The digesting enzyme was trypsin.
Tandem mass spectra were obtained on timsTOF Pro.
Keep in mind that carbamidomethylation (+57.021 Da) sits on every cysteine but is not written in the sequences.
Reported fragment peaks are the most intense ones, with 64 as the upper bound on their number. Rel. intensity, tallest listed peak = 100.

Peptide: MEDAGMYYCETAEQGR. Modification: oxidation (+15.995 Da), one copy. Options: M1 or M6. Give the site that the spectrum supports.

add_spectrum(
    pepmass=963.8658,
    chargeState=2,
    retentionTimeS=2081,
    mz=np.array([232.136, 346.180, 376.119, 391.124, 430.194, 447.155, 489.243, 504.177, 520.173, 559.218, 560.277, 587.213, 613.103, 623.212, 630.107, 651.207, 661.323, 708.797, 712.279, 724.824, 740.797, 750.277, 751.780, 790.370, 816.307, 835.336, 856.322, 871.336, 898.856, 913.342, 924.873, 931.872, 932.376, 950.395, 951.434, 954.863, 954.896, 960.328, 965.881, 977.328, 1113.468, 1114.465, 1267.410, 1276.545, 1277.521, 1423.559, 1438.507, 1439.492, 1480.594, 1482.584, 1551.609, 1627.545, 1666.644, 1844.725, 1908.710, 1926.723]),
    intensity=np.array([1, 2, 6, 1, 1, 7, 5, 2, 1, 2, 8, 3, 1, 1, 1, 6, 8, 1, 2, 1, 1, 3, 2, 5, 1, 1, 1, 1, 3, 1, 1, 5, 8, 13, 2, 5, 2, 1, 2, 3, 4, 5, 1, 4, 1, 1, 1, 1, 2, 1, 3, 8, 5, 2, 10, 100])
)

Compatible with b3 at 376.119, b4 at 447.155 and y14 at 1666.644: M6. Not compatible: M1. The modification is located at M6, i.e. MEDAGM(+15.99)YYCETAEQGR.

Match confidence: confident
Explained peaks: 1926.72: parent; 950.40: y8; 932.38: y8-H2O; 661.32: y6; 560.28: y5; 447.16: b4; 651.21: b6; 376.12: b3; 1666.64: y14; 489.24: y4; 790.37: y7; 1114.47: y9+i; 954.86: parent-H2O(2+); 931.87: parent-CH4SO(2+); 1113.47: y9; 1276.55: y10; 587.21: b6-CH4SO; 1551.61: y13; 977.33: b8; 750.28: b7-CH4SO; 504.18: b5; 1480.59: y12; 712.28: y11(2+); 740.80: y12(2+); 232.14: y2; 1423.56: y11; 1438.51: b12; 913.34: b8-CH4SO; 430.19: int TAEQ; 708.80: y12-CH4SO(2+); 623.21: a6